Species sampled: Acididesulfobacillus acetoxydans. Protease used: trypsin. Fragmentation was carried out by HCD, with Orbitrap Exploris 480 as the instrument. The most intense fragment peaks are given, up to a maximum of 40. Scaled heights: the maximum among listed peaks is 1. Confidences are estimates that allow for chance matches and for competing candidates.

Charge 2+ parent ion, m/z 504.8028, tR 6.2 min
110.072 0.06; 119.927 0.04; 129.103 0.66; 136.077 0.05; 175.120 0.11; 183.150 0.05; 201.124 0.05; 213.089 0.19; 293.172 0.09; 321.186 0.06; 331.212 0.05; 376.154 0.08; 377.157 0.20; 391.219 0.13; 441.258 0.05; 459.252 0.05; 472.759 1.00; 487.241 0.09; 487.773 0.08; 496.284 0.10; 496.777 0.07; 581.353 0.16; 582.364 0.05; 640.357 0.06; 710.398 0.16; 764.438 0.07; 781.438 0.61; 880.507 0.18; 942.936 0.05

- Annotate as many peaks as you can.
  781.438 → y7+
880.507 → y8+
581.353 → y5+
710.398 → y6+
391.219 → y7++
175.120 → y1+
496.284 → parent-NH3++
110.072 → immonium H
331.212 → y3+

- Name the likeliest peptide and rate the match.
    KVAEHLGVR | 99%

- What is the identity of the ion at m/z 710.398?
  mz=710.398; ion=y6+; description=the last 6 residues (EHLGVR), charge 1+